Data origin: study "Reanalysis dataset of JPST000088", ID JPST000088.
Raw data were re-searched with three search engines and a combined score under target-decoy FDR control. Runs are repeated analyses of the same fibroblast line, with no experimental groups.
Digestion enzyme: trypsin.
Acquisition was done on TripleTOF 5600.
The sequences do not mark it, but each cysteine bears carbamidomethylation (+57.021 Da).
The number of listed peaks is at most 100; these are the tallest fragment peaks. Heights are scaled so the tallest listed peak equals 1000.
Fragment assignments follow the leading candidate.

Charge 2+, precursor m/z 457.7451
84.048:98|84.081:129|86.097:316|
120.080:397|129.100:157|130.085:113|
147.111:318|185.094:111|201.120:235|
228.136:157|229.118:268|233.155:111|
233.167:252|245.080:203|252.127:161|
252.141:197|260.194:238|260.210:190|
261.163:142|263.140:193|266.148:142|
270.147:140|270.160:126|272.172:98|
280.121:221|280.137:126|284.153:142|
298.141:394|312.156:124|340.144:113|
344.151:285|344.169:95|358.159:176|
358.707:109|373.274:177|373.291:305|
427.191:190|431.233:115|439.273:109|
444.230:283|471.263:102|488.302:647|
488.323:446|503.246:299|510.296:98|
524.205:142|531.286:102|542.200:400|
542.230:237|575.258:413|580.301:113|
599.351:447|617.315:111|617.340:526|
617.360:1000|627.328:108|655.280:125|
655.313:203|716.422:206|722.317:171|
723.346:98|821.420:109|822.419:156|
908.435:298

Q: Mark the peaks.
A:
617.360 y5+
488.302 y4+
599.351 y5-H2O+
542.200 b5+
298.141 b3+
147.111 y1+
86.097 Imm-L/I
260.194 y2+
280.121 b3-H2O+
716.422 y6+
427.191 b4+
373.274 y3+
358.159 internal EDI
129.100 y1-H2O+
524.205 b5-H2O+
270.147 a3+
84.081 Imm-K-NH3
655.280 b6+
130.085 y1-NH3+
340.144 internal EDI-H2O
358.707 y6++

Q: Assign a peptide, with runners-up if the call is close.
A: (pyro)-QSVEDILK
Chance of being right: 99%
Runners-up: none

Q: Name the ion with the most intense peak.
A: You are looking at y5+ at m/z 617.360, which corresponds to the last 5 residues (EDILK), charge 1+.